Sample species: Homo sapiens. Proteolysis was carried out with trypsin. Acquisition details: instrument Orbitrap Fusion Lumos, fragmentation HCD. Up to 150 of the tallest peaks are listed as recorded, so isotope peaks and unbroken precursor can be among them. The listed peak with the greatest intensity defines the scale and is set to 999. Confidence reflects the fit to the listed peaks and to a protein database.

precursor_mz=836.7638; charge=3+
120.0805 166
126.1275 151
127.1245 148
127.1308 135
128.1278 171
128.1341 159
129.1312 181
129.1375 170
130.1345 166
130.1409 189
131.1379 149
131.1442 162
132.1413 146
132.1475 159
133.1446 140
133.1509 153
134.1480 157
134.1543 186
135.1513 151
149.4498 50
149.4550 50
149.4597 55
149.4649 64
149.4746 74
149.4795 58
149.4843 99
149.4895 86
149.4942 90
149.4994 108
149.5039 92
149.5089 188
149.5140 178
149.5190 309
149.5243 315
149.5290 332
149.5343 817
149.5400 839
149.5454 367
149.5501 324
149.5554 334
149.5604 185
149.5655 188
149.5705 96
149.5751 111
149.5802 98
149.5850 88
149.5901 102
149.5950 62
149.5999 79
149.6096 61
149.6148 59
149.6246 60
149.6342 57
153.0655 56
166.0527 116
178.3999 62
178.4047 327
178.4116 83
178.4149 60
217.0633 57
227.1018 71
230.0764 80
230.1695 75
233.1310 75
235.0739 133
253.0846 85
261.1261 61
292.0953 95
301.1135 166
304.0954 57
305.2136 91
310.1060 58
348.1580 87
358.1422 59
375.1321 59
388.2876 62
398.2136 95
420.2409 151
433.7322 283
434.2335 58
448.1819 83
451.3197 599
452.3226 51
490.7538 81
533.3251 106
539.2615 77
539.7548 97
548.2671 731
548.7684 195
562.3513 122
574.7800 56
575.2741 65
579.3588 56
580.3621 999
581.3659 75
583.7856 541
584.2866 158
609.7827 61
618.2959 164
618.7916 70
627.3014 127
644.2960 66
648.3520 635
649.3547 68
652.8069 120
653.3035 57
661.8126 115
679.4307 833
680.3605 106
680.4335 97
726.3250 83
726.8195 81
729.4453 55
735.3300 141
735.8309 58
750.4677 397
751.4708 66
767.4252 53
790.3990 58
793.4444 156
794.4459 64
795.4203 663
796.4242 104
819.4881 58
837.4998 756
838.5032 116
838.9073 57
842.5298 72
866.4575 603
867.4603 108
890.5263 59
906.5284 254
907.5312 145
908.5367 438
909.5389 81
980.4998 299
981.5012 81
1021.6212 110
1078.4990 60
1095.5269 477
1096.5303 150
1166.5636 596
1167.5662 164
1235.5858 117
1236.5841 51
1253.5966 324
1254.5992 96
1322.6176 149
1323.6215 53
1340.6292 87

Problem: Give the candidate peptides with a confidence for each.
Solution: [TMTpro]-DLDFANDASSM[Oxidation]LASAVEK[TMTpro]
Assignment confidence: 0.99

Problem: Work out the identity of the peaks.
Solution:
- 451.3197: y1
- 580.3621: y2
- 679.4307: y3
- 750.4677: y4
- 908.5367: y6
- 1021.6212: y7
- 420.2409: b1
- 533.3251: b2
- 648.3520: b3
- 795.4203: b4
- 866.4575: b5
- 980.4998: b6
- 1095.5269: b7
- 1166.5636: b8
- 1253.5966: b9
- 1340.6292: b10
- 562.3513: y2-H2O
- 819.4881: y5-H2O
- 890.5263: y6-H2O
- 1078.4990: b7-NH3
- 1235.5858: b9-H2O
- 1322.6176: b10-H2O
- 767.4252: a4
- 217.0633: internal SM[Oxidation]-H2O
- 230.0764: internal ND
- 233.1310: internal M[Oxidation]L-CO
- 235.0739: internal SM[Oxidation]
- 261.1261: internal M[Oxidation]L
- 301.1135: internal AND
- 348.1580: internal SM[Oxidation]L
- 448.1819: internal DFAN
- 120.0805: imm. F
- 305.2136: intact tag
- 126.1275: reporter
- 127.1245: reporter
- 127.1308: reporter
- 128.1278: reporter
- 128.1341: reporter
- 129.1312: reporter
- 129.1375: reporter
- 130.1345: reporter
- 130.1409: reporter
- 131.1379: reporter
- 131.1442: reporter
- 132.1413: reporter
- 132.1475: reporter
- 133.1446: reporter
- 133.1509: reporter
- 134.1480: reporter
- 134.1543: reporter
- 135.1513: reporter
- 452.3226: y1 isotope
- 581.3659: y2 isotope
- 649.3547: b3 isotope
- 680.4335: y3 isotope
- 751.4708: y4 isotope
- 796.4242: b4 isotope
- 867.4603: b5 isotope
- 909.5389: y6 isotope
- 981.5012: b6 isotope
- 1096.5303: b7 isotope
- 1167.5662: b8 isotope
- 1236.5841: b9-H2O isotope
- 1254.5992: b9 isotope
- 1323.6215: b10-H2O isotope

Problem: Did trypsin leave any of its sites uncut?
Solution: None.

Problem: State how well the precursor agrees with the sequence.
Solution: From the calculated m/z, 836.7643, an error of -0.6 ppm follows.